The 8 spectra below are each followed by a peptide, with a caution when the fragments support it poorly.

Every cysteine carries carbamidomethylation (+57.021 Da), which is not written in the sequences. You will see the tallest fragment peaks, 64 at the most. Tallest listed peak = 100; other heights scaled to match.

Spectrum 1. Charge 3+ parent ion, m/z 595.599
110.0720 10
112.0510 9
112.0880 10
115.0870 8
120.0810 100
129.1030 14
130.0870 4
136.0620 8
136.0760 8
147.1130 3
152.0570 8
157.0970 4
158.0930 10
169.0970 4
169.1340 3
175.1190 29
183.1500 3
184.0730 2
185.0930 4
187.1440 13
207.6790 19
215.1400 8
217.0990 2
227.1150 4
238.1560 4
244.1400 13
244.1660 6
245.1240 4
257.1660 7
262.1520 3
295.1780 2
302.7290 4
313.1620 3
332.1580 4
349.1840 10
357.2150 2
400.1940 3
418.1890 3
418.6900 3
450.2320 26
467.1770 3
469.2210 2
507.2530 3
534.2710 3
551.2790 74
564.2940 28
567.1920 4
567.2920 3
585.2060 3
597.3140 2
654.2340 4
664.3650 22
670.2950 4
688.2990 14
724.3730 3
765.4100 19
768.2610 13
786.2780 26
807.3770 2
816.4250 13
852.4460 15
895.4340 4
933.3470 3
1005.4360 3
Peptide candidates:
1. RSS[Phospho]SSSNFSTITTSSR (0.60)
2. RS[Phospho]SSSSNFSTITTSSR (0.15)
3. RSSS[Phospho]SSNFSTITTSSR (0.15)
The doubt is over which residue is modified.
Peak annotations (top candidate):
110.0720 10 ?
112.0510 9 ?
112.0880 10 Imm-R-NH3
115.0870 8 ?
120.0810 100 Imm-F
129.1030 14 ?
130.0870 4 ?
136.0620 8 ?
136.0760 8 ?
147.1130 3 ?
152.0570 8 ?
157.0970 4 ?
158.0930 10 y1-NH3
169.0970 4 ?
169.1340 3 ?
175.1190 29 y1
183.1500 3 ?
184.0730 2 ?
185.0930 4 ?
187.1440 13 internal TI-CO
207.6790 19 ?
215.1400 8 internal TI
217.0990 2 ?
227.1150 4 b2-NH3
238.1560 4 ?
244.1400 13 b2
244.1660 6 ?
245.1240 4 y2-NH3
257.1660 7 ?
262.1520 3 y2
295.1780 2 ?
302.7290 4 ?
313.1620 3 b3-H3PO4
332.1580 4 y3-NH3
349.1840 10 y3
357.2150 2 ?
400.1940 3 b4-H3PO4
418.1890 3 b8-H3PO4 2+
418.6900 3 ?
450.2320 26 y4
467.1770 3 b8 2+
469.2210 2 ?
507.2530 3 ?
534.2710 3 ?
551.2790 74 y5
564.2940 28 ?
567.1920 4 b5-H2O
567.2920 3 ?
585.2060 3 b5
597.3140 2 ?
654.2340 4 ?
664.3650 22 y6
670.2950 4 ?
688.2990 14 b7-H3PO4
724.3730 3 ?
765.4100 19 y7
768.2610 13 b7-H2O
786.2780 26 b7
807.3770 2 ?
816.4250 13 ?
852.4460 15 y8
895.4340 4 ?
933.3470 3 b8
1005.4360 3 ?

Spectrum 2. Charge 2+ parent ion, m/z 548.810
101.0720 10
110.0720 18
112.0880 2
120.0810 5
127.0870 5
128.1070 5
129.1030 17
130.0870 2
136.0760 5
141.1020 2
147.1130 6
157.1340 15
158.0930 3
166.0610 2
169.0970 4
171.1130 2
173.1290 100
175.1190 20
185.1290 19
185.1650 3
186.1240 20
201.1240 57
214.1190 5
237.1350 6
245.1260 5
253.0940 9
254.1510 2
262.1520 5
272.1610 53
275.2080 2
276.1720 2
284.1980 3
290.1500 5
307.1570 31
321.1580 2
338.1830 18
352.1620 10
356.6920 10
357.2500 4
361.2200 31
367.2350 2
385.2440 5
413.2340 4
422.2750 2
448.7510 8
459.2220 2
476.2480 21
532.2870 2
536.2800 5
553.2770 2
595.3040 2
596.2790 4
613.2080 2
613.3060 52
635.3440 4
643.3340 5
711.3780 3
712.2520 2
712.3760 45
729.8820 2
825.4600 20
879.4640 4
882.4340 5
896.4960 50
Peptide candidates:
1. TVALVHDVSR (0.99)
Peak annotations:
101.0720 10 ?
110.0720 18 Imm-H
112.0880 2 Imm-R-NH3
120.0810 5 ?
127.0870 5 ?
128.1070 5 ?
129.1030 17 ?
130.0870 2 ?
136.0760 5 ?
141.1020 2 ?
147.1130 6 ?
157.1340 15 internal AL-CO
158.0930 3 y1-NH3
166.0610 2 ?
169.0970 4 ?
171.1130 2 internal VA
173.1290 100 a2
175.1190 20 y1
185.1290 19 internal AL
185.1650 3 ?
186.1240 20 ?
201.1240 57 b2
214.1190 5 ?
237.1350 6 internal VH
245.1260 5 y2-NH3
253.0940 9 internal HD
254.1510 2 b3-H2O
262.1520 5 y2
272.1610 53 b3
275.2080 2 ?
276.1720 2 ?
284.1980 3 internal VAL
290.1500 5 ?
307.1570 31 y5 2+
321.1580 2 ?
338.1830 18 ?
352.1620 10 internal VHD
356.6920 10 y6 2+
357.2500 4 a4
361.2200 31 y3
367.2350 2 b4-H2O
385.2440 5 b4
413.2340 4 y7 2+
422.2750 2 ?
448.7510 8 y8 2+
459.2220 2 y4-NH3
476.2480 21 y4
532.2870 2 ?
536.2800 5 ?
553.2770 2 ?
595.3040 2 ?
596.2790 4 y5-NH3
613.2080 2 ?
613.3060 52 y5
635.3440 4 ?
643.3340 5 ?
711.3780 3 ?
712.2520 2 ?
712.3760 45 y6
729.8820 2 ?
825.4600 20 y7
879.4640 4 y8-NH3
882.4340 5 ?
896.4960 50 y8

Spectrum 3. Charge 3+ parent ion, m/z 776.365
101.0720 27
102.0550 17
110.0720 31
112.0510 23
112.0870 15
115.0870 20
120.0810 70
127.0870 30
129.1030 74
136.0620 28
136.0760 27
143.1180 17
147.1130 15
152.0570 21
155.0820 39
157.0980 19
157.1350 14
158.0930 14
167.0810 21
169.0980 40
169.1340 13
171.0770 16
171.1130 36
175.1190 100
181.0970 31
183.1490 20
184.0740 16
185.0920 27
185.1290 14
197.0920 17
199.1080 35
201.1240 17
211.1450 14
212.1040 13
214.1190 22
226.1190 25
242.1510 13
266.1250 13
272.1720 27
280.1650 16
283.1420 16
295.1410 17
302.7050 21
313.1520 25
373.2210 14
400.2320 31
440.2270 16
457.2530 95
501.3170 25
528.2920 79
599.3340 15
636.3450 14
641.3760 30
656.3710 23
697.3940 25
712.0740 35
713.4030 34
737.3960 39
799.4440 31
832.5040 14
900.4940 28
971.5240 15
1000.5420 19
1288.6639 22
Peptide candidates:
1. VNPTTYHQPSNS[Phospho]ALTNSFLR (0.70)
2. VNPTTYHQPS[Phospho]NSALTNSFLR (0.15)
The doubt is over which residue is modified.
Peak annotations (top candidate):
101.0720 27 Imm-Q
102.0550 17 ?
110.0720 31 Imm-H
112.0510 23 ?
112.0870 15 Imm-R-NH3
115.0870 20 ?
120.0810 70 Imm-F
127.0870 30 ?
129.1030 74 ?
136.0620 28 ?
136.0760 27 Imm-Y
143.1180 17 ?
147.1130 15 ?
152.0570 21 ?
155.0820 39 ?
157.0980 19 ?
157.1350 14 ?
158.0930 14 y1-NH3
167.0810 21 ?
169.0980 40 ?
169.1340 13 ?
171.0770 16 ?
171.1130 36 ?
175.1190 100 y1
181.0970 31 ?
183.1490 20 ?
184.0740 16 ?
185.0920 27 ?
185.1290 14 ?
197.0920 17 b2-NH3
199.1080 35 ?
201.1240 17 ?
211.1450 14 ?
212.1040 13 ?
214.1190 22 b2
226.1190 25 ?
242.1510 13 ?
266.1250 13 ?
272.1720 27 ?
280.1650 16 ?
283.1420 16 ?
295.1410 17 internal NPT-H2O
302.7050 21 ?
313.1520 25 internal NPT
373.2210 14 ?
400.2320 31 ?
440.2270 16 ?
457.2530 95 ?
501.3170 25 ?
528.2920 79 ?
599.3340 15 ?
636.3450 14 y5
641.3760 30 ?
656.3710 23 ?
697.3940 25 ?
712.0740 35 ?
713.4030 34 ?
737.3960 39 y6
799.4440 31 ?
832.5040 14 ?
900.4940 28 ?
971.5240 15 ?
1000.5420 19 ?
1288.6639 22 y12-H3PO4

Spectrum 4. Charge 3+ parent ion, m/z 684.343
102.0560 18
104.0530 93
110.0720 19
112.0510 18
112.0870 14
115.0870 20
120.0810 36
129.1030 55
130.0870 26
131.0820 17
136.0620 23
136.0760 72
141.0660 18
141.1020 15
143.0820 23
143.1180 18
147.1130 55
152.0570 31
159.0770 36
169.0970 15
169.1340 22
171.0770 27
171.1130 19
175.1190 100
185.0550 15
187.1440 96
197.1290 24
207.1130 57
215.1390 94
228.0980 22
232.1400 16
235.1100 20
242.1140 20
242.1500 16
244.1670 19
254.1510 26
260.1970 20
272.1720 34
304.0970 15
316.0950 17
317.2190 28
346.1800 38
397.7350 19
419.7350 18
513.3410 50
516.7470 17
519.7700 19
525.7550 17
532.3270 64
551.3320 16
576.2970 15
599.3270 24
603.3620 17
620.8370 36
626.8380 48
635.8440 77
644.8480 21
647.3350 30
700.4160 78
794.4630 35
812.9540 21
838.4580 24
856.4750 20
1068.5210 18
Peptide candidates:
1. TGT[Phospho]SGTGENRPVSTIPVGLK (0.55)
2. TGTS[Phospho]GTGENRPVSTIPVGLK (0.15)
3. T[Phospho]GTSGTGENRPVSTIPVGLK (0.05)
The doubt is over which residue is modified.
Peak annotations (top candidate):
102.0560 18 Imm-E
104.0530 93 ?
110.0720 19 ?
112.0510 18 ?
112.0870 14 Imm-R-NH3
115.0870 20 ?
120.0810 36 ?
129.1030 55 y1-H2O
130.0870 26 y1-NH3
131.0820 17 a2
136.0620 23 ?
136.0760 72 ?
141.0660 18 b2-H2O
141.1020 15 ?
143.0820 23 ?
143.1180 18 ?
147.1130 55 y1
152.0570 31 ?
159.0770 36 b2
169.0970 15 ?
169.1340 22 ?
171.0770 27 ?
171.1130 19 ?
175.1190 100 ?
185.0550 15 ?
187.1440 96 ?
197.1290 24 ?
207.1130 57 ?
215.1390 94 ?
228.0980 22 ?
232.1400 16 ?
235.1100 20 ?
242.1140 20 b3-H3PO4
242.1500 16 ?
244.1670 19 ?
254.1510 26 ?
260.1970 20 y2
272.1720 34 ?
304.0970 15 ?
316.0950 17 ?
317.2190 28 y3
346.1800 38 ?
397.7350 19 ?
419.7350 18 ?
513.3410 50 y5
516.7470 17 ?
519.7700 19 ?
525.7550 17 ?
532.3270 64 ?
551.3320 16 ?
576.2970 15 ?
599.3270 24 ?
603.3620 17 ?
620.8370 36 ?
626.8380 48 ?
635.8440 77 ?
644.8480 21 ?
647.3350 30 ?
700.4160 78 ?
794.4630 35 ?
812.9540 21 y16 2+
838.4580 24 ?
856.4750 20 y17 2+
1068.5210 18 ?

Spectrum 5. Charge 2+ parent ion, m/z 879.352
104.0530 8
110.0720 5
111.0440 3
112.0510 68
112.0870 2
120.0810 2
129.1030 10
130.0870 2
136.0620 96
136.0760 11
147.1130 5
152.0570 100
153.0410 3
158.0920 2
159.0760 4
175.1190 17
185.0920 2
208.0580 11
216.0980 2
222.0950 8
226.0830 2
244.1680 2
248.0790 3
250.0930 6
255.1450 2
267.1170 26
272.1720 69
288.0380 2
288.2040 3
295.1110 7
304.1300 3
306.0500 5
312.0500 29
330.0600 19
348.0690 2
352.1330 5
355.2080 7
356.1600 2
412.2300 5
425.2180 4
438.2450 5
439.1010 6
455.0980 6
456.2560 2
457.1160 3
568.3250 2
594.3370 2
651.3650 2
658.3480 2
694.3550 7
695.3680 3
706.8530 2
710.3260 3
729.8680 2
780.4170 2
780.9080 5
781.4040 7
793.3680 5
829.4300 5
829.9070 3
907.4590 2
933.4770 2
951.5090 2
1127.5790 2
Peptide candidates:
1. MYGT[Phospho]GTGAQTGVTT[Phospho]PR (0.80)
2. MYGTGTGAQT[Phospho]GVTT[Phospho]PR (0.10)
3. MYGTGT[Phospho]GAQTGVTT[Phospho]PR (0.05)
The doubt is over which residue is modified.
Peak annotations (top candidate):
104.0530 8 Imm-M
110.0720 5 ?
111.0440 3 ?
112.0510 68 ?
112.0870 2 Imm-R-NH3
120.0810 2 ?
129.1030 10 ?
130.0870 2 ?
136.0620 96 ?
136.0760 11 Imm-Y
147.1130 5 ?
152.0570 100 ?
153.0410 3 ?
158.0920 2 y1-NH3
159.0760 4 ?
175.1190 17 y1
185.0920 2 ?
208.0580 11 ?
216.0980 2 internal GTG
222.0950 8 ?
226.0830 2 ?
244.1680 2 ?
248.0790 3 ?
250.0930 6 ?
255.1450 2 y2-NH3
267.1170 26 a2
272.1720 69 y2
288.0380 2 ?
288.2040 3 ?
295.1110 7 b2
304.1300 3 ?
306.0500 5 ?
312.0500 29 ?
330.0600 19 ?
348.0690 2 ?
352.1330 5 b3
355.2080 7 y3-H3PO4
356.1600 2 ?
412.2300 5 ?
425.2180 4 ?
438.2450 5 ?
439.1010 6 ?
455.0980 6 ?
456.2560 2 y4-H3PO4
457.1160 3 ?
568.3250 2 ?
594.3370 2 ?
651.3650 2 ?
658.3480 2 ?
694.3550 7 ?
695.3680 3 ?
706.8530 2 ?
710.3260 3 y6
729.8680 2 ?
780.4170 2 ?
780.9080 5 ?
781.4040 7 ?
793.3680 5 y7-H2O
829.4300 5 ?
829.9070 3 ?
907.4590 2 ?
933.4770 2 ?
951.5090 2 ?
1127.5790 2 y12-H3PO4

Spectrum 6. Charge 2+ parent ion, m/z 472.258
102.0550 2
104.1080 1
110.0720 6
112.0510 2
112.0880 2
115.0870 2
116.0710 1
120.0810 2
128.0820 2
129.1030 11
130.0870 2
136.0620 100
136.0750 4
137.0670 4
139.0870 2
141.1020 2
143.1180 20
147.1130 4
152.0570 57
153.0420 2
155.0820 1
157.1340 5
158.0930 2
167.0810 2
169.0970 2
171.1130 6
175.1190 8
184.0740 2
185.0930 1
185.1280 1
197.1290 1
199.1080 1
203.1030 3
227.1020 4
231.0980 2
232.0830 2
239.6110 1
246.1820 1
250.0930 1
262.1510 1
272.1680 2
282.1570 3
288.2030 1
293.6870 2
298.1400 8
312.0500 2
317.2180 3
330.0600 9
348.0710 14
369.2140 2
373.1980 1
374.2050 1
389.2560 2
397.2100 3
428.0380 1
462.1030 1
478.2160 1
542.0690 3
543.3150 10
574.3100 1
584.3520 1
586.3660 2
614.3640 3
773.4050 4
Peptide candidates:
1. AVTEPEAVK (0.90)
Peak annotations:
102.0550 2 Imm-E
104.1080 1 ?
110.0720 6 ?
112.0510 2 ?
112.0880 2 ?
115.0870 2 ?
116.0710 1 ?
120.0810 2 ?
128.0820 2 ?
129.1030 11 y1-H2O
130.0870 2 y1-NH3
136.0620 100 ?
136.0750 4 ?
137.0670 4 ?
139.0870 2 ?
141.1020 2 ?
143.1180 20 a2
147.1130 4 y1
152.0570 57 ?
153.0420 2 ?
155.0820 1 ?
157.1340 5 ?
158.0930 2 ?
167.0810 2 ?
169.0970 2 ?
171.1130 6 b2
175.1190 8 ?
184.0740 2 ?
185.0930 1 ?
185.1280 1 ?
197.1290 1 ?
199.1080 1 ?
203.1030 3 ?
227.1020 4 ?
231.0980 2 ?
232.0830 2 ?
239.6110 1 ?
246.1820 1 y2
250.0930 1 ?
262.1510 1 ?
272.1680 2 ?
282.1570 3 ?
288.2030 1 ?
293.6870 2 ?
298.1400 8 ?
312.0500 2 ?
317.2180 3 y3
330.0600 9 ?
348.0710 14 ?
369.2140 2 ?
373.1980 1 ?
374.2050 1 ?
389.2560 2 ?
397.2100 3 ?
428.0380 1 ?
462.1030 1 ?
478.2160 1 ?
542.0690 3 ?
543.3150 10 y5
574.3100 1 ?
584.3520 1 ?
586.3660 2 ?
614.3640 3 ?
773.4050 4 y7

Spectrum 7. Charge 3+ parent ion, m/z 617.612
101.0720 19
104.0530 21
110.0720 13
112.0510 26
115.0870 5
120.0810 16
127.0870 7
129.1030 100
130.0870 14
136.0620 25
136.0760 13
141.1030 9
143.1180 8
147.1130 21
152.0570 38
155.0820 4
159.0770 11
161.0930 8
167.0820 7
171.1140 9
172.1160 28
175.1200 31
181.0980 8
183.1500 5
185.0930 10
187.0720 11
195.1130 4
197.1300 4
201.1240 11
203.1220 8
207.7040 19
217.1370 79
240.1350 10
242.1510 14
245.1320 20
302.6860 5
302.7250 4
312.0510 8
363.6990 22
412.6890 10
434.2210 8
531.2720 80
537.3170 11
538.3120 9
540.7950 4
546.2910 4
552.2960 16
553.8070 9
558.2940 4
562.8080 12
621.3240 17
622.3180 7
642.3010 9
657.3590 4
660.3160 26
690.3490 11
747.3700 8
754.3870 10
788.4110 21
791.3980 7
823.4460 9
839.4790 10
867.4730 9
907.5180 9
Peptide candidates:
1. RS[Phospho]TSSAS[Phospho]LLKEPAGMR (0.20)
2. RSTS[Phospho]SAS[Phospho]LLKEPAGMR (0.15)
3. RSTSS[Phospho]AS[Phospho]LLKEPAGMR (0.15)
4. RST[Phospho]SSAS[Phospho]LLKEPAGMR (0.10)
The doubt is over which residue is modified.
Peak annotations (top candidate):
101.0720 19 ?
104.0530 21 Imm-M
110.0720 13 ?
112.0510 26 ?
115.0870 5 ?
120.0810 16 ?
127.0870 7 ?
129.1030 100 ?
130.0870 14 ?
136.0620 25 ?
136.0760 13 ?
141.1030 9 ?
143.1180 8 ?
147.1130 21 ?
152.0570 38 ?
155.0820 4 ?
159.0770 11 ?
161.0930 8 ?
167.0820 7 ?
171.1140 9 ?
172.1160 28 ?
175.1200 31 y1
181.0980 8 ?
183.1500 5 ?
185.0930 10 ?
187.0720 11 ?
195.1130 4 ?
197.1300 4 ?
201.1240 11 ?
203.1220 8 ?
207.7040 19 ?
217.1370 79 ?
240.1350 10 ?
242.1510 14 ?
245.1320 20 ?
302.6860 5 ?
302.7250 4 ?
312.0510 8 ?
363.6990 22 ?
412.6890 10 ?
434.2210 8 y4
531.2720 80 y5
537.3170 11 ?
538.3120 9 ?
540.7950 4 ?
546.2910 4 ?
552.2960 16 ?
553.8070 9 ?
558.2940 4 ?
562.8080 12 ?
621.3240 17 ?
622.3180 7 ?
642.3010 9 y6-H2O
657.3590 4 ?
660.3160 26 y6
690.3490 11 ?
747.3700 8 ?
754.3870 10 ?
788.4110 21 y7
791.3980 7 ?
823.4460 9 ?
839.4790 10 ?
867.4730 9 ?
907.5180 9 ?

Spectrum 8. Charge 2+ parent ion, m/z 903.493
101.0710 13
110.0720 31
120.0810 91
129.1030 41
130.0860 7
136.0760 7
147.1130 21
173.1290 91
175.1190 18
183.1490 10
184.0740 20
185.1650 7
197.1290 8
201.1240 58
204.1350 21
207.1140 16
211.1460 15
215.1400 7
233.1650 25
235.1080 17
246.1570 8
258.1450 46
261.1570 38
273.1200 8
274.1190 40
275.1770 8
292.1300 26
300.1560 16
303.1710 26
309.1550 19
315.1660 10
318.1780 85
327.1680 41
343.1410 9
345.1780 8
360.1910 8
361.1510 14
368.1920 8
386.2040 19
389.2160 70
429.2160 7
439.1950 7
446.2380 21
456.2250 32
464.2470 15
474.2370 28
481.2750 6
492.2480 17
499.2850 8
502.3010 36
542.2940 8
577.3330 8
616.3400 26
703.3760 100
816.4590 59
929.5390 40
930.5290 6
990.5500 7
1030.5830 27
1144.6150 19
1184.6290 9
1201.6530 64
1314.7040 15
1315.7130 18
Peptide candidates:
1. SLGSFIGNTLISNLAGGGK (0.99)
Peak annotations:
101.0710 13 ?
110.0720 31 ?
120.0810 91 Imm-F
129.1030 41 y1-H2O
130.0860 7 y1-NH3
136.0760 7 ?
147.1130 21 y1
173.1290 91 a2
175.1190 18 ?
183.1490 10 ?
184.0740 20 ?
185.1650 7 ?
197.1290 8 internal TL-H2O
201.1240 58 b2
204.1350 21 y2
207.1140 16 internal SF-CO
211.1460 15 ?
215.1400 7 internal TL
233.1650 25 ?
235.1080 17 internal SF
246.1570 8 ?
258.1450 46 b3
261.1570 38 y3
273.1200 8 internal GNT
274.1190 40 internal GSF-H2O
275.1770 8 ?
292.1300 26 internal GSF
300.1560 16 ?
303.1710 26 ?
309.1550 19 ?
315.1660 10 internal ISN
318.1780 85 y4
327.1680 41 b4-H2O
343.1410 9 ?
345.1780 8 b4
360.1910 8 ?
361.1510 14 ?
368.1920 8 ?
386.2040 19 internal IGNT
389.2160 70 y5
429.2160 7 ?
439.1950 7 ?
446.2380 21 ?
456.2250 32 ?
464.2470 15 ?
474.2370 28 b5-H2O
481.2750 6 ?
492.2480 17 b5
499.2850 8 ?
502.3010 36 y6
542.2940 8 ?
577.3330 8 ?
616.3400 26 y7
703.3760 100 y8
816.4590 59 y9
929.5390 40 y10
930.5290 6 ?
990.5500 7 ?
1030.5830 27 y11
1144.6150 19 ?
1184.6290 9 y13-NH3
1201.6530 64 y13
1314.7040 15 ?
1315.7130 18 ?

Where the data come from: Organism of origin: Neurospora crassa. The enzyme used for digestion was trypsin. Tandem mass spectra were obtained on Q Exactive.